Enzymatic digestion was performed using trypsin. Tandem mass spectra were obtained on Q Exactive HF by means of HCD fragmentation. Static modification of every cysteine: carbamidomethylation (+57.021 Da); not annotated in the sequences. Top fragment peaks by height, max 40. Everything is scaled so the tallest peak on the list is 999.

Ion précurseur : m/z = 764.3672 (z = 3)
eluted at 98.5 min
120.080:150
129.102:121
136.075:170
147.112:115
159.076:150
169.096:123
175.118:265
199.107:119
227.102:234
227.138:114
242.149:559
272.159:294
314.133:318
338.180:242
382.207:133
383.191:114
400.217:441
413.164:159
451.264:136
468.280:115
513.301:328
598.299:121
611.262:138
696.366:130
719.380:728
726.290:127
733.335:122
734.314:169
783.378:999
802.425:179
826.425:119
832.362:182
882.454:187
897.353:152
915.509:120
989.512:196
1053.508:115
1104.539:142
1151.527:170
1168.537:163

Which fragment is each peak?
136.075	imm(Y)
159.076	b2
169.096	internal PA
175.118	y1
199.107	internal PE-CO
227.102	internal PE
242.149	internal IQ
272.159	b3
314.133	internal PES
338.180	y2
382.207	b4-H2O
383.191	b4-NH3
400.217	b4
413.164	internal PAED
451.264	y3
513.301	b5
598.299	y4
611.262	internal PESPAE
719.380	y6-CH4SO
733.335	y13++
783.378	y6
826.425	b8
832.362	y15-H2O++
882.454	y7
989.512	y9-CH4SO
1053.508	y9
1104.539	y10-CH4SO
1168.537	y10

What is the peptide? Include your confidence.
SAIQLPESPAEDGNVGQM(ox)LYR
Certainty: 99%

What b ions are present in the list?
b2, b3, b4, b5 and b8.

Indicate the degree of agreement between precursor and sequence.
Expected m/z 764.3706; deviation -4.4 ppm.